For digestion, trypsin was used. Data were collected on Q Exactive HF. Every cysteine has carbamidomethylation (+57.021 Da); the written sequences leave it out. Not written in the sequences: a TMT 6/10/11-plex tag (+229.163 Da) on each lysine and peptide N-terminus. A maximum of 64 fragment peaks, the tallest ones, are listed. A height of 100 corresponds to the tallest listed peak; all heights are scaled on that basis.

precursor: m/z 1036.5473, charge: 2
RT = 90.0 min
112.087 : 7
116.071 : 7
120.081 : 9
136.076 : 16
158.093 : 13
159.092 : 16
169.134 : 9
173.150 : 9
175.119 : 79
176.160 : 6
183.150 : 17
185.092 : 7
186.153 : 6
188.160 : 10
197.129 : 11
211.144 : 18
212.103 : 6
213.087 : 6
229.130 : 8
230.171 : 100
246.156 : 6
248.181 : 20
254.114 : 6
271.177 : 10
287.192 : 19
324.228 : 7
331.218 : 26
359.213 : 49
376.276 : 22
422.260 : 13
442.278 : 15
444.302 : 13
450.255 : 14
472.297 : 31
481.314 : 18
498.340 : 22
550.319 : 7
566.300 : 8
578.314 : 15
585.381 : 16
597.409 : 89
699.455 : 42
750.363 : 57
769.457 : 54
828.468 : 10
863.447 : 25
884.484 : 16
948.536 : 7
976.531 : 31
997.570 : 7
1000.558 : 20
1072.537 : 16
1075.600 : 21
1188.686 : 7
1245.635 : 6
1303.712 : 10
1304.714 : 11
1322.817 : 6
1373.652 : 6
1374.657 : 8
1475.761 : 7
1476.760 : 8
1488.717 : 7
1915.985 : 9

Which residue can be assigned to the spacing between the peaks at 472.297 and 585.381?
The step is 113.084; leucine or isoleucine (L/I) has residue mass 113.084 and matches it.

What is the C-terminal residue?
That is arginine (R).

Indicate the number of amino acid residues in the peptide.
The peptide is 16 residues long.

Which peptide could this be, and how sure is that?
{"ELLNEEDWDGLVAIAR": 0.99}

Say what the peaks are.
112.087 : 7 imm R-NH3
116.071 : 7 n/a
120.081 : 9 n/a
136.076 : 16 n/a
158.093 : 13 y1-NH3
159.092 : 16 imm W
169.134 : 9 n/a
173.150 : 9 n/a
175.119 : 79 y1
176.160 : 6 n/a
183.150 : 17 n/a
185.092 : 7 n/a
186.153 : 6 n/a
188.160 : 10 n/a
197.129 : 11 n/a
211.144 : 18 n/a
212.103 : 6 n/a
213.087 : 6 n/a
229.130 : 8 y2-NH3
230.171 : 100 intact tag
246.156 : 6 y2
248.181 : 20 n/a
254.114 : 6 n/a
271.177 : 10 n/a
287.192 : 19 n/a
324.228 : 7 n/a
331.218 : 26 a1
359.213 : 49 b1
376.276 : 22 n/a
422.260 : 13 n/a
442.278 : 15 n/a
444.302 : 13 a2
450.255 : 14 n/a
472.297 : 31 b2
481.314 : 18 n/a
498.340 : 22 n/a
550.319 : 7 n/a
566.300 : 8 n/a
578.314 : 15 n/a
585.381 : 16 b3
597.409 : 89 n/a
699.455 : 42 y7
750.363 : 57 n/a
769.457 : 54 n/a
828.468 : 10 b5
863.447 : 25 n/a
884.484 : 16 n/a
948.536 : 7 n/a
976.531 : 31 n/a
997.570 : 7 n/a
1000.558 : 20 y9
1072.537 : 16 b7
1075.600 : 21 n/a
1188.686 : 7 n/a
1245.635 : 6 n/a
1303.712 : 10 n/a
1304.714 : 11 n/a
1322.817 : 6 n/a
1373.652 : 6 b9
1374.657 : 8 b9 M+1
1475.761 : 7 n/a
1476.760 : 8 n/a
1488.717 : 7 n/a
1915.985 : 9 n/a

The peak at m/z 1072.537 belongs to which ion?
The ion at m/z 1072.537 is b7, corresponding to the first 7 residues (ELLNEED), charge 1+.